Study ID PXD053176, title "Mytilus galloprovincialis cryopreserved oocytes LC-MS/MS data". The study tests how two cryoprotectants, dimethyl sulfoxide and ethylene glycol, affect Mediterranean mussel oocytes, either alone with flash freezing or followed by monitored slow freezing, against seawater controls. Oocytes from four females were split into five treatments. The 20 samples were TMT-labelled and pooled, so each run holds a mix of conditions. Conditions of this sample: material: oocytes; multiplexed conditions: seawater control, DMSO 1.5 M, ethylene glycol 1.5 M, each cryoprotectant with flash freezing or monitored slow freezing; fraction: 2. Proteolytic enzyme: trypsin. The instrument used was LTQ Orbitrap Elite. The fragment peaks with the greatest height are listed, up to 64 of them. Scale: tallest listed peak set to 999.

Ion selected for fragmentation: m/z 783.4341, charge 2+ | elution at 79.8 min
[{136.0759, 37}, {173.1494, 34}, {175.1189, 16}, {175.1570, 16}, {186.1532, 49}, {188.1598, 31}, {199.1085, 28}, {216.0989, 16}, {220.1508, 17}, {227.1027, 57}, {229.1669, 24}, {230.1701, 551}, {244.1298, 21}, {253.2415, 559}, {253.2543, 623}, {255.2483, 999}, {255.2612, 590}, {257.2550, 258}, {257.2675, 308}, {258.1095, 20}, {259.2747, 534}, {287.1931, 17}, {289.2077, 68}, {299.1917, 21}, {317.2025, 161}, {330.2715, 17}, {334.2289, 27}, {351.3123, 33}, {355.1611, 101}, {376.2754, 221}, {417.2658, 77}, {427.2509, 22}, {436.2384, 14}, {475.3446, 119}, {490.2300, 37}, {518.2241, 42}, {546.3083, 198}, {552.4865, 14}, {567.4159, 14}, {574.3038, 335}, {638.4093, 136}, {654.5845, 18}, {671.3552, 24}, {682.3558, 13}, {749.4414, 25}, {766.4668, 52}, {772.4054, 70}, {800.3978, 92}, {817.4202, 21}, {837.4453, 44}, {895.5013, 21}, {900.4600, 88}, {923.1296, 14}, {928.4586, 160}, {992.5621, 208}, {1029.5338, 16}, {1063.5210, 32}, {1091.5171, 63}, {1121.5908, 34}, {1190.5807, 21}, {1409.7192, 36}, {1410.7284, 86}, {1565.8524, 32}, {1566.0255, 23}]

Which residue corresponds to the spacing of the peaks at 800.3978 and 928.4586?
Peak-to-peak difference 128.0608; matches glutamine (Q), residue mass 128.0586.

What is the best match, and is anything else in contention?
[TMT6plex]-SQEPEQYVK[TMT6plex]
Match confidence: firm
Other candidates: none in contention

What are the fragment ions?
Y immonium at 136.0759, intact tag at 230.1701, a1 at 289.2077, b1 at 317.2025, int. QEP at 355.1611, y1 at 376.2754, a2 at 417.2658, b2-H2O at 427.2509, y2 at 475.3446, int. PEQY at 518.2241, a3 at 546.3083, b3 at 574.3038, y3 at 638.4093, b4 at 671.3552, y4-NH3 at 749.4414, y4 at 766.4668, a5 at 772.4054, b5 at 800.3978, y5 at 895.5013, a6 at 900.4600, b6 at 928.4586, y6 at 992.5621, a7 at 1063.5210, b7 at 1091.5171, b8 at 1190.5807, precursor at 1565.8524

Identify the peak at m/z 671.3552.
The ion at m/z 671.3552 is b4, corresponding to the first 4 residues (SQEP), charge 1+.

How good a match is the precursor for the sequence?
m/z (calc) = 783.4324; error = +2.2 ppm.